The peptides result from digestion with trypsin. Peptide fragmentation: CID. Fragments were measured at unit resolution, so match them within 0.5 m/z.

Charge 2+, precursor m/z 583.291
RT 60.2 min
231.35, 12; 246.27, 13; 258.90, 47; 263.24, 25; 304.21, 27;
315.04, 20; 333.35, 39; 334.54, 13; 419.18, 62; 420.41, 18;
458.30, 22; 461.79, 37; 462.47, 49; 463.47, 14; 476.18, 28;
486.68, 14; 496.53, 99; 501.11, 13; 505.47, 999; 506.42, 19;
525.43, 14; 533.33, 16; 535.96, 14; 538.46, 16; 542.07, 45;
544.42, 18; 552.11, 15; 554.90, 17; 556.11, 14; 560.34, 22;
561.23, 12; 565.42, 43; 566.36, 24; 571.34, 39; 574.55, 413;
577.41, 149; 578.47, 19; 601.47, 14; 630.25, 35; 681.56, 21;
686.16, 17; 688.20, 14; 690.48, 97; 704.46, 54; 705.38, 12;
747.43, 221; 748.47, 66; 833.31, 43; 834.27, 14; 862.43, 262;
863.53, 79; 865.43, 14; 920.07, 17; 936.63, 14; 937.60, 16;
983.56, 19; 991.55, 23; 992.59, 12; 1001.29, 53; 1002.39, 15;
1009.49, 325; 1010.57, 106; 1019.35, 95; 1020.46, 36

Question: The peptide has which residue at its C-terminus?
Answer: Lysine [K].

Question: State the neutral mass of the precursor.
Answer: Using (m/z − 1.00728) × 2, the mass is 1164.567 Da.

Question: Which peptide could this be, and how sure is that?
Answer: GVFDGLDESVK [99%]

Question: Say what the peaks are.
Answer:
y9(2+) 505.47
parent-H2O(2+) 574.55
y9 1009.49
y8 862.43
y7 747.43
y5 577.41
y9 isotope 1010.57
y9-H2O(2+) 496.53
y6 690.48
b10 1019.35
y8 isotope 863.53
y7 isotope 748.47
b4 419.18
b7 704.46
y4 462.47
b8 833.31
y3 333.35
b6-H2O 571.34
b10 isotope 1020.46
b5 476.18
b3 304.21
b5-H2O 458.30
y5-NH3 560.34
y5 isotope 578.47
y4 isotope 463.47
b8 isotope 834.27
b7 isotope 705.38

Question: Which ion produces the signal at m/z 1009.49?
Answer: m/z 1009.49, ion y9, the last 9 residues (FDGLDESVK), charge 1+.

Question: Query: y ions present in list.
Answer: y3, y4, y5, y6, y7, y8 and y9.